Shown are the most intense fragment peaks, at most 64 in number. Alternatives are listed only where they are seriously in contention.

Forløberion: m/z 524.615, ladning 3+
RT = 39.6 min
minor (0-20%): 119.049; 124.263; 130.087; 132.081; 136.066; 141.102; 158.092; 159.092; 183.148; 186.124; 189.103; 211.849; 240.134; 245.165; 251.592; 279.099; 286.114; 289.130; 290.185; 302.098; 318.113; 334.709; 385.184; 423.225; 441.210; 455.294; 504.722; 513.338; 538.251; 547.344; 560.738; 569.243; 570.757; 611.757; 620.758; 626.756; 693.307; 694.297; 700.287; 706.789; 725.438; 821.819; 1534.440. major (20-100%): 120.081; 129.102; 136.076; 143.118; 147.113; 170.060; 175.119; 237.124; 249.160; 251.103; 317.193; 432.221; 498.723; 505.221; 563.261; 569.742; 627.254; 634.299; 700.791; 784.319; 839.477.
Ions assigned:
158.092,y1-17
175.119,y1
286.114,internal-GGGN
317.193,y3
318.113,internal-AMD
334.709,b7^2
432.221,y4
455.294,b4
563.261,y5
634.299,y6
725.438,b8
839.477,b9
Candidates:
  K[Carbamidomethyl]VAVVGGGNVAMDAAR (toss-up)
  [Carbamidomethyl]-KVAVVGGGNVAMDAAR (long shot)
Too few site-determining ions to place the modification firmly.
Measured neutral mass: 1570.823 Da

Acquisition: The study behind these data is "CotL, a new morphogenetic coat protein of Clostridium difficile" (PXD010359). The specimen is from Clostridioides difficile 630. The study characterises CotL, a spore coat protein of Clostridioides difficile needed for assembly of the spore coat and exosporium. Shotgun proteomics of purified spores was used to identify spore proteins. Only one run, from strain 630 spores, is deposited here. Experimental condition: strain: 630; material: spores; extract: total spore proteins, urea 8 M. enzyme=trypsin. Fragmentation by HCD; spectra measured on Q Exactive HF.